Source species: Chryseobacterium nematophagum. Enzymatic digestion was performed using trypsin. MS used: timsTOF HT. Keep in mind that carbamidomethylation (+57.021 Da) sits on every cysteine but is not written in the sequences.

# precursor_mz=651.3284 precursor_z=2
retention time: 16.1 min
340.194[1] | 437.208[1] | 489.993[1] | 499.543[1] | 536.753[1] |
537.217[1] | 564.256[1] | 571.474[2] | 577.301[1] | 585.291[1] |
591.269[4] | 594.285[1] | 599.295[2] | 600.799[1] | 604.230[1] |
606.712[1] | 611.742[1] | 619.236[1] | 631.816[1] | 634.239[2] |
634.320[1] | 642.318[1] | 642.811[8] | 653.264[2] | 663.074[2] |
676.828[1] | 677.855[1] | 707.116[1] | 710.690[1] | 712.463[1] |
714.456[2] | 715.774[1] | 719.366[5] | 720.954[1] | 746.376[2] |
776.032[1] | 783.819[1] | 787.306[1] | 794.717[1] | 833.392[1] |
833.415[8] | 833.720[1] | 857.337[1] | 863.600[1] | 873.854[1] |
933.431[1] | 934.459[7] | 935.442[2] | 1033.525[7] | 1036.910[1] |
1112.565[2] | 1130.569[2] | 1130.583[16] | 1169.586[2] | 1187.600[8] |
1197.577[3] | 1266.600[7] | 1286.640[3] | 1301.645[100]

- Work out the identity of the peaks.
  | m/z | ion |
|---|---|
| 591.269 | y5 |
| 719.366 | y6 |
| 833.415 | y7 |
| 934.459 | y8 |
| 1033.525 | y9 |
| 1130.583 | y10 |
| 1187.600 | y11 |
| 1112.565 | y10-H2O |
| 1169.586 | y11-H2O |
| 585.291 | y11-H2O(2+) |
| 642.318 | precursor-H2O(2+) |
| 642.811 | precursor-NH3(2+) |
| 1301.645 | precursor |

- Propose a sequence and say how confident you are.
  * NGPVTNKEEASR - 99%

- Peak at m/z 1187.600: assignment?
  Peak m/z 1187.600 -> y11: the last 11 residues (GPVTNKEEASR), charge 1+.

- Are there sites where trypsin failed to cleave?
  n = 1; after K7.

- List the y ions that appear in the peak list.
  y5, y6, y7, y8, y9, y10 and y11.